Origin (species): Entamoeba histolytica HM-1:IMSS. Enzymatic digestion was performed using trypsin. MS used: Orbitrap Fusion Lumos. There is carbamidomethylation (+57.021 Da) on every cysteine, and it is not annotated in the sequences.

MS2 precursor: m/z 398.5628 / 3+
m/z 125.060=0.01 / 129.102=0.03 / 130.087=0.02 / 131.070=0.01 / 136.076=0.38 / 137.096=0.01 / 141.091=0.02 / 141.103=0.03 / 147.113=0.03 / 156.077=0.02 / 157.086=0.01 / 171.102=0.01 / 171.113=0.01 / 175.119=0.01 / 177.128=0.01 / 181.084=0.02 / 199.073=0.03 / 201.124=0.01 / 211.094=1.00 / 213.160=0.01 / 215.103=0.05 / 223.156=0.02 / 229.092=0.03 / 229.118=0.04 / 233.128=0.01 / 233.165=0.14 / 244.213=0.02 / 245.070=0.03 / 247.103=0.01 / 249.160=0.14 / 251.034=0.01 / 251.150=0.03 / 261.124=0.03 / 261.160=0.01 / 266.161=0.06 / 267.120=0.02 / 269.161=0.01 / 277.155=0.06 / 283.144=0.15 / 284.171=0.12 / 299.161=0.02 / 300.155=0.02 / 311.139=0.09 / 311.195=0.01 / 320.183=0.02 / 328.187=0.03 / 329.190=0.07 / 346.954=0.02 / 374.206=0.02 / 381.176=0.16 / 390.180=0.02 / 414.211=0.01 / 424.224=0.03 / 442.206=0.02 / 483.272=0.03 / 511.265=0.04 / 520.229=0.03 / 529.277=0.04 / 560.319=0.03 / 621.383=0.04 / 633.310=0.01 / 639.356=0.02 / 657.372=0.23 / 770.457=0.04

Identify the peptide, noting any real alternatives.
- LYFIPYLHK - confident

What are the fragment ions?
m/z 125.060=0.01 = n/a / 129.102=0.03 = y1-H2O / 130.087=0.02 = y1-NH3 / 131.070=0.01 = n/a / 136.076=0.38 = imm. Y / 137.096=0.01 = n/a / 141.091=0.02 = n/a / 141.103=0.03 = n/a / 147.113=0.03 = y1 / 156.077=0.02 = n/a / 157.086=0.01 = n/a / 171.102=0.01 = n/a / 171.113=0.01 = n/a / 175.119=0.01 = n/a / 177.128=0.01 = n/a / 181.084=0.02 = n/a / 199.073=0.03 = n/a / 201.124=0.01 = n/a / 211.094=1.00 = n/a / 213.160=0.01 = n/a / 215.103=0.05 = n/a / 223.156=0.02 = n/a / 229.092=0.03 = n/a / 229.118=0.04 = n/a / 233.128=0.01 = n/a / 233.165=0.14 = n/a / 244.213=0.02 = n/a / 245.070=0.03 = n/a / 247.103=0.01 = n/a / 249.160=0.14 = a2 / 251.034=0.01 = n/a / 251.150=0.03 = n/a / 261.124=0.03 = n/a / 261.160=0.01 = n/a / 266.161=0.06 = y2-H2O / 267.120=0.02 = n/a / 269.161=0.01 = n/a / 277.155=0.06 = b2 / 283.144=0.15 = n/a / 284.171=0.12 = y2 / 299.161=0.02 = n/a / 300.155=0.02 = n/a / 311.139=0.09 = n/a / 311.195=0.01 = n/a / 320.183=0.02 = n/a / 328.187=0.03 = n/a / 329.190=0.07 = y5++ / 346.954=0.02 = n/a / 374.206=0.02 = int. IPY / 381.176=0.16 = n/a / 390.180=0.02 = n/a / 414.211=0.01 = int. YLH / 424.224=0.03 = b3 / 442.206=0.02 = n/a / 483.272=0.03 = n/a / 511.265=0.04 = int. PYLH / 520.229=0.03 = n/a / 529.277=0.04 = n/a / 560.319=0.03 = y4 / 621.383=0.04 = n/a / 633.310=0.01 = n/a / 639.356=0.02 = n/a / 657.372=0.23 = y5 / 770.457=0.04 = y6

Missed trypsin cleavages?
No missed cleavages.

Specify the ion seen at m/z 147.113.
You are looking at y1 at m/z 147.113, which corresponds to the last residue (K), charge 1+.

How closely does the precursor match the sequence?
The deviation from the calculated m/z of 398.5621 is +1.8 ppm.